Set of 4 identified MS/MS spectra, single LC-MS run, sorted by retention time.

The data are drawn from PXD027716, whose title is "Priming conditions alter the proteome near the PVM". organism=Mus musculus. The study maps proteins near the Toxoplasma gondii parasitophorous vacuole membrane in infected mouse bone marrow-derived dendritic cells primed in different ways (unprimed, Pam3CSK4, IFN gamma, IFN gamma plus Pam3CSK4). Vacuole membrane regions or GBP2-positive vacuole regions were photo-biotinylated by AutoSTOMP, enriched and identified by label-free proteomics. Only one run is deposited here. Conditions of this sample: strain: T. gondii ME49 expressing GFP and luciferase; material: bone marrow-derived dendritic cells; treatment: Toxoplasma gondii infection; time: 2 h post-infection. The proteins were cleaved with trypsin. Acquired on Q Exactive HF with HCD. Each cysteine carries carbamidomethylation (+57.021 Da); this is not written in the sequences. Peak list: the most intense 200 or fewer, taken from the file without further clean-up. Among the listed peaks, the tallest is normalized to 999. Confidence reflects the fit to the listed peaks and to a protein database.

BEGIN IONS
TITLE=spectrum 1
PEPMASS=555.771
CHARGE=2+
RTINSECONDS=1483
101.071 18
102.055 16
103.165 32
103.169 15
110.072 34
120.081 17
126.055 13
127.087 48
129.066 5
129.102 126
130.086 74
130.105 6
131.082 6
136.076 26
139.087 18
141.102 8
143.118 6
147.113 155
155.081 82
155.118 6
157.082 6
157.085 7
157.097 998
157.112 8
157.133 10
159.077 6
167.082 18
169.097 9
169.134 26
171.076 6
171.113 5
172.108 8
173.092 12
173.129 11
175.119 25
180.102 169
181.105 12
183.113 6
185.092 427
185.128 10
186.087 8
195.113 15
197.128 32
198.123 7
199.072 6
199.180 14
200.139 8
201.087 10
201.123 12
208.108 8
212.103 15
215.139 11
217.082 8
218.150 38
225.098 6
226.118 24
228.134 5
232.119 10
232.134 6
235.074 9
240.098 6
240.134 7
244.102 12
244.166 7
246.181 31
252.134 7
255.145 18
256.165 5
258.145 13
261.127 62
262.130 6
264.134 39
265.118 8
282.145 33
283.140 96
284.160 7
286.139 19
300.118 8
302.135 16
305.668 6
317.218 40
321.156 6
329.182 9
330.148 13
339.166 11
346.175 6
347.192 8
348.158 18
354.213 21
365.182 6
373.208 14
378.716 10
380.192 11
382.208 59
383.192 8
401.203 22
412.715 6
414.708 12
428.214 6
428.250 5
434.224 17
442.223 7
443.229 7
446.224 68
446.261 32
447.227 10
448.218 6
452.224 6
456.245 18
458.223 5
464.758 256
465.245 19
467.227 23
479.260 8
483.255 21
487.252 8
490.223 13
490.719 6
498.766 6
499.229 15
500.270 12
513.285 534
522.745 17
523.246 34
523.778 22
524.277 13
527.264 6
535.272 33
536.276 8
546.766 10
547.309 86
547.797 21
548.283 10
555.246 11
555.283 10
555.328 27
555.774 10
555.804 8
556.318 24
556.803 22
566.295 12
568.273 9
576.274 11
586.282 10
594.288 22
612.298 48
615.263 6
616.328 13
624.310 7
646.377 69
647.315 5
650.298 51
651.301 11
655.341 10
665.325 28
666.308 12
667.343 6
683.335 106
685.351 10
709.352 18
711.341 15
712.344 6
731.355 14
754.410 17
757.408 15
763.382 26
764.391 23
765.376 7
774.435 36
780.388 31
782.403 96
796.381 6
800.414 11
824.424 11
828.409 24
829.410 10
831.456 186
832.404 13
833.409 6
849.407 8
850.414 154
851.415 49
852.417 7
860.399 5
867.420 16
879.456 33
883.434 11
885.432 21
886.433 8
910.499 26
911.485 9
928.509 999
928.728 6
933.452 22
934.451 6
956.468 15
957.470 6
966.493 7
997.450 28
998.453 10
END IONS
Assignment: IM[Oxidation]SIDTSEAK
Match confidence: high, 90%
Formula: C45H79N11O19S
Bonds covered: 9 of 9
Source protein: Xanthine dehydrogenase/oxidase (Xdh, Q00519)
Order not shown by the fragments: none
Peaks accounted for: 147.11 y1 +K, 218.15 y2 +A, 347.19 y3 +E, 434.22 y4 +S, 535.27 y5 +T, 650.30 y6 +D, 763.38 y7 +I, 850.41 y8 +S, 997.45 y9 +M[Oxidation], 499.23 y9++, 261.13 b2 +IM[Oxidation], 348.16 b3 +S, 576.27 b5 +ID, 129.10 y1-H2O, 130.09 y1-NH3, 200.14 y2-H2O, 201.12 y2-NH3, 329.18 y3-H2O, 832.40 y8-H2O, 933.45 y9-CH4SO, 467.23 y9-CH4SO++, 490.22 y9-H2O++, 197.13 b2-CH4SO, 284.16 b3-CH4SO, 330.15 b3-H2O, 546.77 prec-H2O++, 555.77 prec++, 102.06 immonium E, 130.11 y1-H2O isotope, 262.13 b2 isotope, 536.28 y5 isotope, 651.30 y6 isotope, 764.39 y7 isotope, 833.41 y8-H2O isotope, 851.42 y8 isotope, 852.42 y8 2nd isotope, 934.45 y9-CH4SO isotope, 998.45 y9 isotope

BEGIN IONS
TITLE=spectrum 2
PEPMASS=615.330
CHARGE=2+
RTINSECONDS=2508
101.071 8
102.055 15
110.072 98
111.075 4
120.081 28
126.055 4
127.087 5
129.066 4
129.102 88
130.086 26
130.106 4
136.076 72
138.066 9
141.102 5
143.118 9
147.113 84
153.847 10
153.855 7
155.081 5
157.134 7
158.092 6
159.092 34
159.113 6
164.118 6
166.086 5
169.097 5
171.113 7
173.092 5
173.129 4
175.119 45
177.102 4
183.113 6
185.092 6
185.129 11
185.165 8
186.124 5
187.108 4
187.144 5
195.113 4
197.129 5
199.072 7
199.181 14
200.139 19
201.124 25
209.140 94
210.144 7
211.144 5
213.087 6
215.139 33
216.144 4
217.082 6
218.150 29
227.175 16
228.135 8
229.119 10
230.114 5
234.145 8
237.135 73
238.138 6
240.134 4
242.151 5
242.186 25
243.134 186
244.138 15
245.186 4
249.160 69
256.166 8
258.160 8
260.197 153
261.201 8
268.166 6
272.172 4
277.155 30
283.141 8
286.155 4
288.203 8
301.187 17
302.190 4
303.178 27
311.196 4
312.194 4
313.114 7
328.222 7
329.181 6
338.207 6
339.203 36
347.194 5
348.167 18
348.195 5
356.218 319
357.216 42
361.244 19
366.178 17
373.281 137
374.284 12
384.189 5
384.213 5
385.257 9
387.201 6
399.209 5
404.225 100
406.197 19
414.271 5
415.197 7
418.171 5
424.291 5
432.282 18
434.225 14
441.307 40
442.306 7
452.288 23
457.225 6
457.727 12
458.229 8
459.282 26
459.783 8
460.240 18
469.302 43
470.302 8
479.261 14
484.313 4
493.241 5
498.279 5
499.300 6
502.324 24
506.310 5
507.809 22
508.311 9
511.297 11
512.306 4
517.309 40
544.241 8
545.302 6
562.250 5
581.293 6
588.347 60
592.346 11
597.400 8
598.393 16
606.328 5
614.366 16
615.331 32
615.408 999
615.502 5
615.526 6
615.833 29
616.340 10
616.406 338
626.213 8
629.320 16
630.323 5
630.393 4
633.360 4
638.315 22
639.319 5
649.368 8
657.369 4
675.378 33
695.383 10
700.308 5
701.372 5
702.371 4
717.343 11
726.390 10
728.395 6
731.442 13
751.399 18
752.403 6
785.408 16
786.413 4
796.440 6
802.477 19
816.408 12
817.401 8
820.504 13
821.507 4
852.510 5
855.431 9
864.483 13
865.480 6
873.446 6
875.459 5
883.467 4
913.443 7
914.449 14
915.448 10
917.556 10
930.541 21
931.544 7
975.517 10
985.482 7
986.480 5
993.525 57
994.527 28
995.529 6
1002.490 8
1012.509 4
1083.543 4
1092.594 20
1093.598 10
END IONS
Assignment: HVEILGFSEAK
Match confidence: very high, 99%
Formula: C56H88N14O17
Bonds covered: 10 of 10
Source protein: NACHT, LRR and PYD domains-containing protein 3 (Nlrp3, Q8R4B8)
Order not shown by the fragments: none
Peaks accounted for: 147.11 y1 +K, 218.15 y2 +A, 347.19 y3 +E, 434.23 y4 +S, 581.29 y5 +F, 638.32 y6 +G, 751.40 y7 +L, 864.48 y8 +I, 993.53 y9 +E, 1092.59 y10 +V, 237.14 b2 +HV, 366.18 b3 +E, 479.26 b4 +I, 592.35 b5 +L, 649.37 b6 +G, 796.44 b7 +F, 883.47 b8 +S, 1012.51 b9 +E, 1083.54 b10 +A, 129.10 y1-H2O, 130.09 y1-NH3, 200.14 y2-H2O, 201.12 y2-NH3, 329.18 y3-H2O, 975.52 y9-H2O, 348.17 b3-H2O, 209.14 a2, 606.33 prec-H2O++, 615.33 prec++, 338.21 internal EIL-H2O, 356.22 internal EIL, 102.06 immonium E, 110.07 immonium H, 120.08 immonium F, 111.08 immonium H isotope, 130.11 y1-H2O isotope, 210.14 a2 isotope, 238.14 b2 isotope, 639.32 y6 isotope, 752.40 y7 isotope, 865.48 y8 isotope, 994.53 y9 isotope, 995.53 y9 2nd isotope, 1093.60 y10 isotope

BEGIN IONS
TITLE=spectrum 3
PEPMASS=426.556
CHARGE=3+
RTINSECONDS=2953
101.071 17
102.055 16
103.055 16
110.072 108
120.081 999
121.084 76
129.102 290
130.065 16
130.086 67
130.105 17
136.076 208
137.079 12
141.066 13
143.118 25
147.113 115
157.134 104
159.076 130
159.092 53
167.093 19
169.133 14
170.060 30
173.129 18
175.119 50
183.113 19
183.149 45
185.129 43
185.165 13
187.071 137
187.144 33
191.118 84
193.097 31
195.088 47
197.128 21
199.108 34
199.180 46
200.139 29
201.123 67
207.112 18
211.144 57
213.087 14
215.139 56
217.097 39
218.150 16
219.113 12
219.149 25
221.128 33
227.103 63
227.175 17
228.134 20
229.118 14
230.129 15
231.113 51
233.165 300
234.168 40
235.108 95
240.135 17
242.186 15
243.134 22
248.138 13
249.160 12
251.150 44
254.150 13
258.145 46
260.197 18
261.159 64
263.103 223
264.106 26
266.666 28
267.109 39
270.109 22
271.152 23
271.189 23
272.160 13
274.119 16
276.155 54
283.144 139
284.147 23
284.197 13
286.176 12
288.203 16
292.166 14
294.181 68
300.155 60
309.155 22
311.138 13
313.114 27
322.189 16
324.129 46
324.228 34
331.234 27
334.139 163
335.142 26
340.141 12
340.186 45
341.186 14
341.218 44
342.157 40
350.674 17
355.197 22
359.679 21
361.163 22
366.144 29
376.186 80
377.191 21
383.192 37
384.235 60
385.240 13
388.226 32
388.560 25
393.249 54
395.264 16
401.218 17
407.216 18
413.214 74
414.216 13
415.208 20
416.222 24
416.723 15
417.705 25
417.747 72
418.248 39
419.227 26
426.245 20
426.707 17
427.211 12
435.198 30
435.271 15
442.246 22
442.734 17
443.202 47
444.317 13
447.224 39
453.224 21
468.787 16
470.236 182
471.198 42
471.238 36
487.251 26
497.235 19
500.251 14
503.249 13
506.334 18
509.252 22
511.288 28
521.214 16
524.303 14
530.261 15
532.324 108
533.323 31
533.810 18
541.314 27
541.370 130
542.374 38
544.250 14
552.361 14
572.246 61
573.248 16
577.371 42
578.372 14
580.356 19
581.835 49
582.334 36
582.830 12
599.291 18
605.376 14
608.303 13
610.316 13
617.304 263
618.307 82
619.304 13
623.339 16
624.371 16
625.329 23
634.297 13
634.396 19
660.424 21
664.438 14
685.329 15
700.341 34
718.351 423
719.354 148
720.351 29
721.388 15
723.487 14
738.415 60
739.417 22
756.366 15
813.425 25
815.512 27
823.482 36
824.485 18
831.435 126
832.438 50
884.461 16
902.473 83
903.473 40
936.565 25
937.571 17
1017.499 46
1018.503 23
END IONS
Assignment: LFDALTFGHEK
Match confidence: very high, 99%
Formula: C60H88N14O17
Bonds covered: 9 of 10
Source protein: DENN domain-containing protein 3 (Dennd3, A2RT67)
Order not shown by the fragments: L1-F2
Peaks accounted for: 147.11 y1 +K, 276.16 y2 +E, 413.21 y3 +H, 207.11 y3++, 470.24 y4 +G, 617.30 y5 +F, 309.16 y5++, 718.35 y6 +T, 359.68 y6++, 831.44 y7 +L, 416.22 y7++, 902.47 y8 +A, 1017.50 y9 +D, 509.25 y9++, 261.16 b2 +LF, 376.19 b3 +D, 447.22 b4 +A, 129.10 y1-H2O, 130.09 y1-NH3, 258.15 y2-H2O, 599.29 y5-H2O, 700.34 y6-H2O, 350.67 y6-H2O++, 813.43 y7-H2O, 407.22 y7-H2O++, 884.46 y8-H2O, 442.73 y8-H2O++, 500.25 y9-H2O++, 233.17 a2, 419.23 a4, 157.13 internal AL-CO, 159.08 internal DA-CO, 167.09 internal GH-CO, 185.13 internal AL, 187.07 internal DA, 187.14 internal LT-CO, 195.09 internal GH, 197.13 internal LT-H2O, 215.14 internal LT, 235.11 internal FD-CO, 263.10 internal FD, 267.11 internal HE, 286.18 internal ALT, 300.16 internal DAL, 324.13 internal GHE, 334.14 internal FDA, 342.16 internal FGH, 443.20 internal TFGH, 471.20 internal FGHE, 102.06 immonium E, 110.07 immonium H, 120.08 immonium F, 121.08 immonium F isotope, 130.11 y1-H2O isotope, 234.17 a2 isotope, 264.11 internal FD isotope, 335.14 internal FDA isotope, 377.19 b3 isotope, 414.22 y3 isotope, 416.72 y7++ isotope, 471.24 y4 isotope, 618.31 y5 isotope, 619.30 y5 2nd isotope, 719.35 y6 isotope, 720.35 y6 2nd isotope, 832.44 y7 isotope, 903.47 y8 isotope, 1018.50 y9 isotope

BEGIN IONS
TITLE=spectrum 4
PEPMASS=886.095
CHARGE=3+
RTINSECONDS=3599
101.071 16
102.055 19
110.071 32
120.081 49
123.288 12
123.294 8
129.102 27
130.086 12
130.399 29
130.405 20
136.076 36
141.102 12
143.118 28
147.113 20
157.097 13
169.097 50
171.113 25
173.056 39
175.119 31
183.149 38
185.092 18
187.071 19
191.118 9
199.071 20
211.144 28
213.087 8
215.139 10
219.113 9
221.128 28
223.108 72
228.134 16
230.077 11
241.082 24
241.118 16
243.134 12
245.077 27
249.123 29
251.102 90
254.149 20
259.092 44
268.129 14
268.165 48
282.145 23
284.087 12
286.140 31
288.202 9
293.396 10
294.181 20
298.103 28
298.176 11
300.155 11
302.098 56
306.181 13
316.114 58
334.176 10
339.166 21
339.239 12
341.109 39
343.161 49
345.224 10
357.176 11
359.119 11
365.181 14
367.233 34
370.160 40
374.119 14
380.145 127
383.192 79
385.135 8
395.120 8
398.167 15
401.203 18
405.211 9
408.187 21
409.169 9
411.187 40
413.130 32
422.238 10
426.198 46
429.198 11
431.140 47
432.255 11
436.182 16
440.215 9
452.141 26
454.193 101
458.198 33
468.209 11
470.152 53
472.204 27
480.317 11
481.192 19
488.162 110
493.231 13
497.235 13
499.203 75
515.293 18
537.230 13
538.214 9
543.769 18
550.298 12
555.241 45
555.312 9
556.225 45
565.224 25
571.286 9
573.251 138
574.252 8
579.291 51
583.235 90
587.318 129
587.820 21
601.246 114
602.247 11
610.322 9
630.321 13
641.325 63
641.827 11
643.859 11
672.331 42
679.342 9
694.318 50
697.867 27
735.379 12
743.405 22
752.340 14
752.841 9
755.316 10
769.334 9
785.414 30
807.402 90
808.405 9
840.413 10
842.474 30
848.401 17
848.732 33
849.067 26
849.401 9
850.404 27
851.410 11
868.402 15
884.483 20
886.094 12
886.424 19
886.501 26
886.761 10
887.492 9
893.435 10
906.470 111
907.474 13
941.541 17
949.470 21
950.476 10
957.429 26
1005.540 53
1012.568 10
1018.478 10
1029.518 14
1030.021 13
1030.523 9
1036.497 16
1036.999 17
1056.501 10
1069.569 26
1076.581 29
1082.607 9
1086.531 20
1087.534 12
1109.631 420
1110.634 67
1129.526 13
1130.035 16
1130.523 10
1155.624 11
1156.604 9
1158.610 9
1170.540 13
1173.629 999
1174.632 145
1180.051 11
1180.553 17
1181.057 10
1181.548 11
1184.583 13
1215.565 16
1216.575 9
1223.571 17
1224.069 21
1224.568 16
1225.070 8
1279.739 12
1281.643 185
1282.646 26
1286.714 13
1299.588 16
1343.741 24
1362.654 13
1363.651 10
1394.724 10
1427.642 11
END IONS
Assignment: LPSTGEGTQFYLFEHVDNAQQFK
Match confidence: high, 90%
Formula: C121H174N30O38
Bonds covered: 17 of 22
Source protein: Heme oxygenase 2 (Hmox2, O70252)
Order not shown by the fragments: G5-E6, G7-Q9, Y11-L12, N18-A19
Peaks accounted for: 147.11 y1 +K, 294.18 y2 +F, 422.24 y3 +Q, 550.30 y4 +Q, 735.38 y6 +NA, 850.40 y7 +D, 949.47 y8 +V, 1086.53 y9 +H, 543.77 y9++, 1215.57 y10 +E, 1362.65 y11 +F, 893.44 y14++ +FYL, 1036.50 y17++ +GTQ, 1129.53 y19++ +GE, 1180.05 y20++ +T, 1223.57 y21++ +S, 848.40 y22+++ +P, 211.14 b2 +LP, 298.18 b3 +S, 1018.48 b10, 129.10 y1-H2O, 130.09 y1-NH3, 405.21 y3-NH3, 183.15 a2, 886.09 prec+++, 101.07 immonium Q, 102.06 immonium E, 110.07 immonium H, 120.08 immonium F, 136.08 immonium Y, 848.73 y22+++ isotope, 849.07 y22+++ 2nd isotope, 849.40 y22+++ 3rd isotope, 851.41 y7 isotope, 886.42 prec+++ isotope, 886.76 prec+++ 2nd isotope, 950.48 y8 isotope, 1037.00 y17++ isotope, 1087.53 y9 isotope, 1130.04 y19++ isotope, 1180.55 y20++ isotope, 1181.06 y20++ 2nd isotope, 1216.58 y10 isotope, 1224.07 y21++ isotope, 1224.57 y21++ 2nd isotope, 1225.07 y21++ 3rd isotope, 1363.65 y11 isotope